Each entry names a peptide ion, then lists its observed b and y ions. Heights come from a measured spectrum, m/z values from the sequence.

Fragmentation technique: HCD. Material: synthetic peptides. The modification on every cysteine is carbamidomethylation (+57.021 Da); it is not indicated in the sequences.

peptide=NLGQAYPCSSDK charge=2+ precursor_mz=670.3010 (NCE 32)
147.113	2.0 y1
228.134	32.0 b2
262.140	2.0 y2
285.156	7.0 b3
347.147	3.0 y6²⁺
349.172	4.0 y3
413.214	3.0 b4
436.204	10.0 y4
484.251	4.0 b5
596.234	6.0 y5
647.315	2.0 b6
693.287	100.0 y6
856.351	30.0 y7
927.388	30.0 y8
1055.446	5.0 y9
1112.468	41.0 y10

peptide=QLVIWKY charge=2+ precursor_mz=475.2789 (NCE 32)
182.081	25.0 y1
242.150	26.0 b2
305.173	6.0 y4²⁺
310.176	100.0 y2
341.218	17.0 b3
384.742	15.0 b6²⁺
496.255	63.0 y3
609.340	36.0 y4
708.408	27.0 y5
768.477	6.0 b6
821.492	4.0 y6

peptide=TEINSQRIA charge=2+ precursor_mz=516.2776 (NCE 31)
231.098	93.0 b2
344.182	5.0 b3
359.240	7.0 y3
401.233	4.0 y7²⁺
415.212	5.0 b7²⁺
487.299	10.0 y4
574.331	35.0 y5
688.374	100.0 y6
801.458	97.0 y7
829.416	5.0 b7
930.500	6.0 y8

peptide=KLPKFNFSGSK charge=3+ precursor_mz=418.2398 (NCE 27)
147.113	4.0 y1
234.145	1.0 y2
242.186	4.0 b2
291.166	3.0 y3
339.239	1.0 b3
378.198	8.0 y4
457.740	10.0 y8²⁺
506.267	100.0 y9²⁺
525.267	8.0 y5
553.803	1.0 b10²⁺
562.809	19.0 y10²⁺
639.310	8.0 y6
786.378	22.0 y7
914.473	7.0 y8

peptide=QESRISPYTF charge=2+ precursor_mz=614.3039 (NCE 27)
166.086	82.0 y1
258.108	6.0 b2
267.134	76.0 y2
351.182	4.0 b6²⁺
399.709	8.0 b7²⁺
481.241	15.0 b8²⁺
527.250	15.0 y4
531.764	33.0 b9²⁺
614.326	100.0 b5
701.358	46.0 b6
883.467	3.0 y7
961.474	80.0 b8
970.499	21.0 y8
1062.521	39.0 b9
1099.542	4.0 y9

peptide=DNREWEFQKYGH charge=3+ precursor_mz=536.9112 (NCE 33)
156.077	100.0 y1
213.098	37.0 y2
230.077	3.0 b2
252.632	5.0 y4²⁺
316.661	3.0 y5²⁺
351.154	10.0 b5²⁺
376.162	42.0 y3
386.178	7.0 b3
390.195	28.0 y6²⁺
415.675	11.0 b6²⁺
454.717	2.0 y7²⁺
489.209	3.0 b7²⁺
504.257	43.0 y4
515.221	25.0 b4
547.756	2.0 y8²⁺
632.315	15.0 y5
690.328	4.0 y10²⁺
698.818	2.0 b10²⁺
701.300	29.0 b5
727.328	5.0 b11²⁺
779.383	14.0 y6
830.343	41.0 b6
908.426	3.0 y7
977.411	9.0 b7
1105.470	4.0 b8

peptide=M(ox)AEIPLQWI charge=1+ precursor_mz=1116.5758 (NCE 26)
219.080	10.0 b2
318.181	2.0 y2
348.122	13.0 b3
446.240	6.0 y3
461.206	17.0 b4
558.259	4.0 b5
656.377	100.0 y5
671.343	7.0 b6
769.461	7.0 y6
799.402	19.0 b7
985.481	19.0 b8

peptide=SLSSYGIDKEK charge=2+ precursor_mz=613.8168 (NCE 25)
147.113	9.0 y1
201.123	54.0 b2
276.155	5.0 y2
288.155	14.0 b3
375.187	3.0 b4
404.250	15.0 y3
426.727	4.0 y7²⁺
470.243	9.0 y8²⁺
513.759	100.0 y9²⁺
519.277	11.0 y4
538.251	2.0 b5
570.301	12.0 y10²⁺
595.272	2.0 b6
632.361	5.0 y5
689.383	41.0 y6
708.356	1.0 b7
823.383	4.0 b8
852.446	20.0 y7
939.478	24.0 y8
1026.510	74.0 y9
1080.521	7.0 b10

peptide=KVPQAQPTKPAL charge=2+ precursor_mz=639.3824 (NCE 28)
228.171	8.8 b2
300.192	29.8 y3
428.287	1.8 y4
525.801	100.0 y10²⁺
538.317	1.8 b10²⁺
573.835	3.5 b11²⁺
575.335	7.0 y11²⁺
626.387	14.0 y6
652.378	7.0 b6
825.483	7.0 y8
850.478	3.5 b8
978.573	14.0 b9
1050.594	21.1 y10

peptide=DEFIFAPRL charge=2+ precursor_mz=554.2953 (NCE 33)
245.077	70.0 b2
385.256	12.0 y3
392.145	29.0 b3
456.293	23.0 y4
505.229	2.0 b4
603.361	100.0 y5
716.445	31.0 y6
863.514	16.0 y7

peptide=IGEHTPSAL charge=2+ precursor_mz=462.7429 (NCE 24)
132.102	56.0 y1
171.113	3.0 b2
203.139	26.0 y2
290.171	2.0 y3
361.677	4.0 b7²⁺
387.224	10.0 y4
397.196	16.0 b8²⁺
437.214	5.0 b4
488.271	4.0 y5
538.262	20.0 b5
625.330	1.0 y6
722.347	28.0 b7
754.373	4.0 y7
793.384	100.0 b8
811.394	26.0 y8